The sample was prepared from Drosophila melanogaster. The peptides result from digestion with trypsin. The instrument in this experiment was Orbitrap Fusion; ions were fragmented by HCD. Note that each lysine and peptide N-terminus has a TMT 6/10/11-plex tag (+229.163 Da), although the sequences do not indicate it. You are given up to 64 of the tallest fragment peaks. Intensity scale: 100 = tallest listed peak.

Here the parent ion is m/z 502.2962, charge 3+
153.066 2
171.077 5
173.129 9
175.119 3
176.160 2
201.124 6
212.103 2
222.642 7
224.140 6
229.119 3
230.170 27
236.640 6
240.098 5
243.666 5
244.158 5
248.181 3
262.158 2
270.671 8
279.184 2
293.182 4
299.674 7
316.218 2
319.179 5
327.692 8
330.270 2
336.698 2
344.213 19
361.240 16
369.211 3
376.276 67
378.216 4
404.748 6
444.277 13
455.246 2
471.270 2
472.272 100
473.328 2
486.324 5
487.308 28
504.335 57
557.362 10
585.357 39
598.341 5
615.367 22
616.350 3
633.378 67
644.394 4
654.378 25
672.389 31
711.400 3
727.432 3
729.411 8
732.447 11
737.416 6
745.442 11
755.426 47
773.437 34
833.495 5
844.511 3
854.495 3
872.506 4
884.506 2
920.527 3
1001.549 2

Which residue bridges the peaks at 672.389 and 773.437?
The peaks are 101.048 apart, matching threonine (T) with residue mass 101.048.

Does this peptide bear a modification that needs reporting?
No modification to report.

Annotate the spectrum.
376.276,y1 +K
504.335,y2 +Q
633.378,y3 +E
732.447,y4 +V
833.495,y5 +T
920.527,y6 +S
344.213,b1 +N
472.272,b2 +Q
585.357,b3 +L
672.389,b4 +S
773.437,b5 +T
872.506,b6 +V
1001.549,b7 +E
486.324,y2-H2O
487.308,y2-NH3
244.158,y2-NH3²⁺
615.367,y3-H2O
616.350,y3-NH3
455.246,b2-NH3
654.378,b4-H2O
755.426,b5-H2O
854.495,b6-H2O
316.218,a1
444.277,a2
557.362,a3
644.394,a4
745.442,a5
844.511,a6
173.129,int(LS-CO)
201.124,int(LS)
229.119,int(VE)
230.170,cleaved tag

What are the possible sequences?
NQLSTVEQK [very strong]

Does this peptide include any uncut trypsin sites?
No missed cleavages.

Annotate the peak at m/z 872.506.
Peak m/z 872.506 -> b6: the first 6 residues (NQLSTV), charge 1+.